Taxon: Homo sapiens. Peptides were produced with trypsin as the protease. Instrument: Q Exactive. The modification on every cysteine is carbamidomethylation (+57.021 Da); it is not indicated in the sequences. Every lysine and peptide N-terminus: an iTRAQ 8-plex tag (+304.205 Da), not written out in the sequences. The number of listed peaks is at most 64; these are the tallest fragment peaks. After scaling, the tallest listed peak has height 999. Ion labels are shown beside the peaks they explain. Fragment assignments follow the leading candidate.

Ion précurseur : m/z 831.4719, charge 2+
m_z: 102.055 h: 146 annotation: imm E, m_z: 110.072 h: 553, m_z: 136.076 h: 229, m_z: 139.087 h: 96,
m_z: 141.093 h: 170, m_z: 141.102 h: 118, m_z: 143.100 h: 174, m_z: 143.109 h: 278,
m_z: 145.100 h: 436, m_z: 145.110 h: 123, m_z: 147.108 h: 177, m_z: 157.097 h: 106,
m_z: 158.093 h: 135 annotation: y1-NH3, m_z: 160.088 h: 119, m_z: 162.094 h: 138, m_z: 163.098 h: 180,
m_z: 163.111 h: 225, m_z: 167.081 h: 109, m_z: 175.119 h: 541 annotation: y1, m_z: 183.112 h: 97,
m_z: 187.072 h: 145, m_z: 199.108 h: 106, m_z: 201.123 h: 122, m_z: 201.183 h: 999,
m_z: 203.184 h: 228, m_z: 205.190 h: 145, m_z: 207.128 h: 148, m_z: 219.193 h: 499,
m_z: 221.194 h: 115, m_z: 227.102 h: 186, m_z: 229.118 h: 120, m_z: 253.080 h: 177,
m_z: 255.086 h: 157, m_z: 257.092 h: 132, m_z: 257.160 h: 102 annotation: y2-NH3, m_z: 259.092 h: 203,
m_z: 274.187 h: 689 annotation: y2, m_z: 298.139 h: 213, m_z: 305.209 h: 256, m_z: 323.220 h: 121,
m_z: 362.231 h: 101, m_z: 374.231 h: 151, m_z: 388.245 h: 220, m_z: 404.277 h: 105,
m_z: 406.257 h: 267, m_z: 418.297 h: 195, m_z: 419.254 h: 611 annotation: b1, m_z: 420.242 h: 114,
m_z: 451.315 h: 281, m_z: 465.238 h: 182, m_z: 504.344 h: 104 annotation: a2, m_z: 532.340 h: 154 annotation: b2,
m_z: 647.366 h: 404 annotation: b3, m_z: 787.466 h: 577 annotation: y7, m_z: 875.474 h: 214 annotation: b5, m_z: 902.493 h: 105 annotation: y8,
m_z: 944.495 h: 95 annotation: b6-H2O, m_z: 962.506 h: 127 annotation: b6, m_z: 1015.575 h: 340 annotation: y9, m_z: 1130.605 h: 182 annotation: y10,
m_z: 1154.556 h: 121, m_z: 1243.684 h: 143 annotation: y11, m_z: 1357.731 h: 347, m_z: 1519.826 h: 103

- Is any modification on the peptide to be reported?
  None to report.

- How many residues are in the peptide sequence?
  A total of 12 residues.

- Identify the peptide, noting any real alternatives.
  {"NLDLDSIIAEVR": "99%"}